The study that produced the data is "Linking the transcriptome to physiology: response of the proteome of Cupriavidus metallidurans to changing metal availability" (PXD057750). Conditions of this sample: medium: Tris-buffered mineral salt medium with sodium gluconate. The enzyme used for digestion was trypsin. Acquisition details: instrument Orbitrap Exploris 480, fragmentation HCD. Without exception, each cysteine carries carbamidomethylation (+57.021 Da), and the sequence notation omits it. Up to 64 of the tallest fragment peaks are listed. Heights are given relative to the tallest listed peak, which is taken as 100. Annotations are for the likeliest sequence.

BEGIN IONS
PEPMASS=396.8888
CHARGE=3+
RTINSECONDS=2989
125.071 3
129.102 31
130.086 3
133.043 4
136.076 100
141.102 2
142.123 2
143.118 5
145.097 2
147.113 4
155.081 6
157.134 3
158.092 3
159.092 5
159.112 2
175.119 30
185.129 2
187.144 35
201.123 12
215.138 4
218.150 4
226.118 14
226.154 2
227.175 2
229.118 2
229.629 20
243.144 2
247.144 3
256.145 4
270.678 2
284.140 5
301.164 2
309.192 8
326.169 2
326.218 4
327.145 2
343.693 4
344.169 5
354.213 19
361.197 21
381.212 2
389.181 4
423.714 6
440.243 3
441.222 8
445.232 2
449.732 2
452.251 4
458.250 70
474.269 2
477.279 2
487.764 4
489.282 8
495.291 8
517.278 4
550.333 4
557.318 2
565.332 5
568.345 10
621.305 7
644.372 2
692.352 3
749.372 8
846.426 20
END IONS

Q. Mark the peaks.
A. 136.076 = imm(Y), 155.081 = internal PG, 158.092 = y1-17, 159.092 = imm(W), 175.119 = y1, 187.144 = a2, 215.138 = b2, 226.118 = internal PGA, 226.154 = internal KP, 229.629 = y3(2+), 256.145 = internal PW-28, 284.140 = internal PW, 344.169 = y2-17, 354.213 = internal KPGA, 361.197 = y2, 389.181 = internal PGAY, 423.714 = y7(2+), 440.243 = y3-18, 441.222 = y3-17, 458.250 = y3, 487.764 = y8(2+), 550.333 = b6-18, 568.345 = b6, 692.352 = y5, 749.372 = y6, 846.426 = y7

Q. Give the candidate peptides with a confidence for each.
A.
1) TIKPGAYPWR (prob. 99%)

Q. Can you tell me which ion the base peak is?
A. m/z 136.076 represents imm(Y), namely the immonium ion of tyrosine.

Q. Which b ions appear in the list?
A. b2 and b6.

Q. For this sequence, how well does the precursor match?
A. The calculated value is m/z 396.8890, and the resulting error is -0.5 ppm.